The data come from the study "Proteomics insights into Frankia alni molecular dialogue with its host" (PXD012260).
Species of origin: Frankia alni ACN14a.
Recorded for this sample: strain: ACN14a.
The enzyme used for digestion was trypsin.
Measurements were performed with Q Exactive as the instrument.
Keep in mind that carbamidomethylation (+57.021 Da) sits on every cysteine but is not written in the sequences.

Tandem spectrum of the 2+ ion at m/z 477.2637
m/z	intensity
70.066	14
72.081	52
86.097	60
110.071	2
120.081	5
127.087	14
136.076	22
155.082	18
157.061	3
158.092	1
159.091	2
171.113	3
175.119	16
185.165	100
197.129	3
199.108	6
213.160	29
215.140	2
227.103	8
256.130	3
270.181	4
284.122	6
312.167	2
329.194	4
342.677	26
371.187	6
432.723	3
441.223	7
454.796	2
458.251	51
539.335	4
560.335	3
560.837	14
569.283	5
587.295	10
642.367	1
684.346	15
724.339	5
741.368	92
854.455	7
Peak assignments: y1 = 175.119; y3 = 458.251; y4 = 587.295; y5 = 684.346; y5 2+ = 342.677; y6 = 741.368; y6 2+ = 371.187; y7 = 854.455; b2 = 213.160; b3 = 270.181; y1-NH3 = 158.092; y3-NH3 = 441.223; y4-H2O = 569.283; y6-NH3 = 724.339; a2 = 185.165; internal-GP-CO = 127.087; internal-GP = 155.082; internal-LG = 171.113; internal-PE-CO = 199.108; internal-PE = 227.103; internal-GPE = 284.122; P immonium = 70.066; V immonium = 72.081; L/I immonium = 86.097; W immonium = 159.091
Peptide: VLGPEPWR
How sure: confident, 99%
Intensity explained: 88%
Cleavages seen: 6 of 7
Source protein: Multifunctional fusion protein (glyQS, Q0RP65)
Residues: 43-50
Neutral mass: 952.513 Da